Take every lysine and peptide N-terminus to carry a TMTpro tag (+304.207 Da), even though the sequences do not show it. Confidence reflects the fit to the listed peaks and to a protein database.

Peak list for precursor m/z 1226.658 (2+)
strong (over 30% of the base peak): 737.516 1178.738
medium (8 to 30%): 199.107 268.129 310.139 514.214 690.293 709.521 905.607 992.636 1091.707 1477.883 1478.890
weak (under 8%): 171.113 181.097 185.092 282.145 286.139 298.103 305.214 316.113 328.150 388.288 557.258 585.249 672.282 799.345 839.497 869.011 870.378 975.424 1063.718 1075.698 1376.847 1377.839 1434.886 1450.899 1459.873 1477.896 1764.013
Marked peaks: {"690.293": "y7", "975.424": "y10 +PTS", "737.516": "b1 +K", "905.607": "b3 +PA", "992.636": "b4 +S", "1091.707": "b5 +V", "1178.738": "b6 +S", "1376.847": "b8 +PT", "1477.883": "b9 +T", "672.282": "y7-H2O", "1459.873": "b9-H2O", "709.521": "a1", "1063.718": "a5", "171.113": "internal PT-CO", "181.097": "internal PT-H2O", "185.092": "internal SP", "199.107": "internal PT", "268.129": "internal SPT-H2O", "286.139": "internal SPT", "298.103": "internal EGE-H2O", "310.139": "internal PTE-H2O", "316.113": "internal EGE", "328.150": "internal PTE", "514.214": "internal PTEGE", "585.249": "internal PTEGEA", "305.214": "whole tag", "1478.890": "b9 M+1"}
Proposed sequence: KPASVSPTTPTSPTEGEAS 0.90
Formula: C93[13C]14H176N22[15N]4O38; Monoisotopic mass: 2451.2990 Da; Backbone bonds with an ion: 8 of 18; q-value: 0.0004; From protein: Cytoplasmic dynein 1 light intermediate chain 1 (Dync1li1, Q8R1Q8); Location: 505-523; Neutral mass: 2451.301 Da

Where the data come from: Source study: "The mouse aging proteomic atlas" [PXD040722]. The origin of the sample is Mus musculus. Experimental condition: strain: C57BL/6J; genotype: wild type; mixed in run: ages 6, 15, 24 and 30 months. Proteolysis was carried out with trypsin. Mass spectrometer used: Orbitrap Fusion Lumos.